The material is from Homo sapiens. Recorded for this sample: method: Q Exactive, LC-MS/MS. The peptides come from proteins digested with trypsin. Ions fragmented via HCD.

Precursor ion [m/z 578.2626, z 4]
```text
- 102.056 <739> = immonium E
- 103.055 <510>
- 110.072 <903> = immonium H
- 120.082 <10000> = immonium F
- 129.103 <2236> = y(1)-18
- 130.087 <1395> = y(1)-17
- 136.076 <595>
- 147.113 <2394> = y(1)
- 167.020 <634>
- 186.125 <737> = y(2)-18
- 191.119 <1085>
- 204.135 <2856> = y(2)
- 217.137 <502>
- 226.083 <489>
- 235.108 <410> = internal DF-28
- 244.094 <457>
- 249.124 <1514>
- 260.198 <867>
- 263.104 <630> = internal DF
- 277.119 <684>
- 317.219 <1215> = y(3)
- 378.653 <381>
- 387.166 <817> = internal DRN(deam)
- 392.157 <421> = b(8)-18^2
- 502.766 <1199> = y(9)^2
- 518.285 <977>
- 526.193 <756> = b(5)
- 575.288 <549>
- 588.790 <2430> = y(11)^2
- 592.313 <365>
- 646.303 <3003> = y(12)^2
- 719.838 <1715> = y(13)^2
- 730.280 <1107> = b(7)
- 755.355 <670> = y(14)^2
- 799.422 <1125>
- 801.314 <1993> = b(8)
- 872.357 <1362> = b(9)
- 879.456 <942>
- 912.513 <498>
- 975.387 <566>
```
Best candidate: SGEHDFGAAFDGDGDRN(deam)MILGK
Confidence in the match: good
Calculated monoisotopic mass: 2309.0019 Da | Precursor error: +8.4 ppm | Intensity explained: 75% | Bond coverage: 10 of 21 | From protein: Phosphoglucomutase-1 (PGM1, P36871) | Location: 278-299 | Organism: Homo sapiens | Measured neutral mass: 2309.021 Da | Residues the ladder does not order: S1-D5, F6-G7, G12-D13, G14-I19